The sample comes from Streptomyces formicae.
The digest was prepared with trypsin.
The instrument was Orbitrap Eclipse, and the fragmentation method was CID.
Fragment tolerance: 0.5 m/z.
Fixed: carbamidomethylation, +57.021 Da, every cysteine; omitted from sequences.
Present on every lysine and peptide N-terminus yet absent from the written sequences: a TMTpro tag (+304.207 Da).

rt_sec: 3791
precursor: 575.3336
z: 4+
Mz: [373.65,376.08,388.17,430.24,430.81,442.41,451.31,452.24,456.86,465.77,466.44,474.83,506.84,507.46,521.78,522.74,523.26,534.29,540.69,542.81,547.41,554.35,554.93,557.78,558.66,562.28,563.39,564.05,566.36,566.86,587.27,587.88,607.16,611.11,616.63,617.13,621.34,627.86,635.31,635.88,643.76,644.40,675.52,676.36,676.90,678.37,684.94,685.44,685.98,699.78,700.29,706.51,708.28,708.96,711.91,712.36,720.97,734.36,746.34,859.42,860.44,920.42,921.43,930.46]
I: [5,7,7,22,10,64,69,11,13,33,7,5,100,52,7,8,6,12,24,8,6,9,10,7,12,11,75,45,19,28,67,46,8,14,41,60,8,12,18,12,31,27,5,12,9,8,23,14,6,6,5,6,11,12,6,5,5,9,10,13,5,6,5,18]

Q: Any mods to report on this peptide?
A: No modifications to list.

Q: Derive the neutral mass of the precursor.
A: 2297.305 Da [(m/z − 1.00728) × 4].

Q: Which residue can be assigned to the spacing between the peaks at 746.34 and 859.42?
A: Subtraction gives 113.08, which matches the residue mass of leucine or isoleucine (L/I) (113.08).

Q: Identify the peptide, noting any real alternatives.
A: DNPDLANEIEKK [very strong]

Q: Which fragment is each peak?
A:
- y(1), 451.31
- y(2)++, 442.41
- y(3)++, 506.84
- y(4)++, 563.39
- y(5)++, 627.86
- y(6)++, 684.94
- b(2), 534.29
- b(4), 746.34
- b(5), 859.42
- b(6), 930.46
- b(6)++, 465.77
- b(7)++, 522.74
- b(8)++, 587.27
- b(9)++, 643.76
- b(10)++, 708.28
- y(1) 13C, 452.24
- b(5) 13C, 860.44

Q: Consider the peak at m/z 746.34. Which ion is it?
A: m/z 746.34 corresponds to b(4), i.e. the first 4 residues (DNPD), charge 1+.

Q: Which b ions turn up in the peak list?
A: b2, b4, b5, b6, b7, b8, b9 and b10.